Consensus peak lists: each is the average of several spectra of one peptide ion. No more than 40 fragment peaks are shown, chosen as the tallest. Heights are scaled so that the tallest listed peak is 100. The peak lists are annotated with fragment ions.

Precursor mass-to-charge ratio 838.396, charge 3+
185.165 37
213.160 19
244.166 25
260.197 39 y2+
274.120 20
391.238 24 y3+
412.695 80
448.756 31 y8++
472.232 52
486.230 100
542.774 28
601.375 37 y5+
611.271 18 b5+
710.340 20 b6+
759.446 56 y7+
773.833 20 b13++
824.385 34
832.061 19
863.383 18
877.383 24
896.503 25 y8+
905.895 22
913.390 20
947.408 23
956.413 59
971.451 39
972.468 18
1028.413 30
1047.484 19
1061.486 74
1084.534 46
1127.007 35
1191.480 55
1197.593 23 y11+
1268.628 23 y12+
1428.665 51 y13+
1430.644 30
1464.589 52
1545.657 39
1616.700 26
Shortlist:
#1 MRGHEVN(deam)FIC(cam)ADDAHGTPIMLK 0.99
Explained intensity: 26% | Bonds covered: 11 of 21 | Order taken from the database: M1-E5, N7-I9, G16-T17, P18-I19, L21-K22

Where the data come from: The sample was sourced from Escherichia coli. The method of fragmentation was HCD.